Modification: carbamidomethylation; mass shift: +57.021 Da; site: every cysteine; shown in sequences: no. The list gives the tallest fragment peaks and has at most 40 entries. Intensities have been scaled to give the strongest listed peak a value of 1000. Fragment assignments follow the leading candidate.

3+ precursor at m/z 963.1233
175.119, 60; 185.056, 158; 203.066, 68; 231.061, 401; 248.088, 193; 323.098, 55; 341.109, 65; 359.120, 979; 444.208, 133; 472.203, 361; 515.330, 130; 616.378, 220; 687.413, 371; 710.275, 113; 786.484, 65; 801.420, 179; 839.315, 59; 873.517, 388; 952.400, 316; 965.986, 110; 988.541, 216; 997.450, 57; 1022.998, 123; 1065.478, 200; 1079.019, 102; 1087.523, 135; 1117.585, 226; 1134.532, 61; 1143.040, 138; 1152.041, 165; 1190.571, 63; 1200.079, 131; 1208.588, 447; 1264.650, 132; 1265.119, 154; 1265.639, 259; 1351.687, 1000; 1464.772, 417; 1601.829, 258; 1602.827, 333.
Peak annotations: 175.119 is y1+; 515.330 is y4+; 616.378 is y5+; 687.413 is y6+; 786.484 is y7+; 873.517 is y8+; 988.541 is y9+; 1117.585 is y10+; 1264.650 is y11+; 1351.687 is y12+; 1464.772 is y13+; 1601.829 is y14+; 801.420 is y14++; 965.986 is y17++; 1022.998 is y18++; 1087.523 is y19++; 1152.041 is y20++; 1208.588 is y21++; 1265.119 is y22++; 231.061 is b2+; 359.120 is b3+; 472.203 is b4+; 1079.019 is y19-NH3++; 1143.040 is y20-H2O++; 1200.079 is y21-NH3++; 341.109 is b3-H2O+; 203.066 is a2+; 444.208 is a4+; 1602.827 is y14+ isotope
Putative peptide: DDQILEENDN[+0.9840]VHISFEDSVATLQVR
Chance of being right: 0.70
Also possible: DDQILEEN[+0.9840]DNVHISFEDSVATLQVR (0.20)
Same sequence; the site is what is uncertain.
Organism: Mus musculus

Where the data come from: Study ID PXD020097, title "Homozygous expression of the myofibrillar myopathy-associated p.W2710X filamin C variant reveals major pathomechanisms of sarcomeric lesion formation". Biological source: Mus musculus. The sample: material: soleus muscle fiber sarcoplasm, laser-microdissected; extract: tryptic digest. Protease used: trypsin. Measurements were performed with Q Exactive as the instrument.